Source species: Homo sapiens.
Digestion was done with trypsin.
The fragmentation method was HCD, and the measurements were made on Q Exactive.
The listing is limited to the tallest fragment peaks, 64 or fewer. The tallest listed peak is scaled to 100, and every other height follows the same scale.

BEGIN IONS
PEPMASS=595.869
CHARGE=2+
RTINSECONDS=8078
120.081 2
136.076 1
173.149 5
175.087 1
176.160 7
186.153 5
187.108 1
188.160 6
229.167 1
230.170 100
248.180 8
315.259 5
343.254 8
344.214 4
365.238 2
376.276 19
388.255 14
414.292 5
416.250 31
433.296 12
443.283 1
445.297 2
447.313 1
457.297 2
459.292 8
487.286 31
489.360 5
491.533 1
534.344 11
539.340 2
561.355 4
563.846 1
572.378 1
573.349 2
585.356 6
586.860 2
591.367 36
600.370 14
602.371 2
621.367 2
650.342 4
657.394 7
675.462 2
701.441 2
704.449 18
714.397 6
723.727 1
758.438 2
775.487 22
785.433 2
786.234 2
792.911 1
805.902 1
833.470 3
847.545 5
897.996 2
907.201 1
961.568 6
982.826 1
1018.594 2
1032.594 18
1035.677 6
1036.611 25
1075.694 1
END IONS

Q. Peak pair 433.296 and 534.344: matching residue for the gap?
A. Delta = 101.048; match: threonine (T) (residue mass 101.048).

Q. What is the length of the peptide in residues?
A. The peptide is 7 residues long.

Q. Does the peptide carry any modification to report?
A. Yes. Modification entry: a TMT 6/10/11-plex tag on the N-terminus and a TMT 6/10/11-plex tag on K7.

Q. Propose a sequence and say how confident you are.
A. [TMT6plex]-WAIGTGK[TMT6plex]
Assignment confidence: almost certain, 99%

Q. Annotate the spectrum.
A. 376.28 = y1+; 433.30 = y2+; 534.34 = y3+; 591.37 = y4+; 704.45 = y5+; 775.49 = y6+; 416.25 = b1+; 487.29 = b2+; 600.37 = b3+; 657.39 = b4+; 758.44 = b5+; 344.21 = y5-NH3++; 459.29 = a2+; 572.38 = a3+; 586.86 = prec-H2O++; 230.17 = whole tag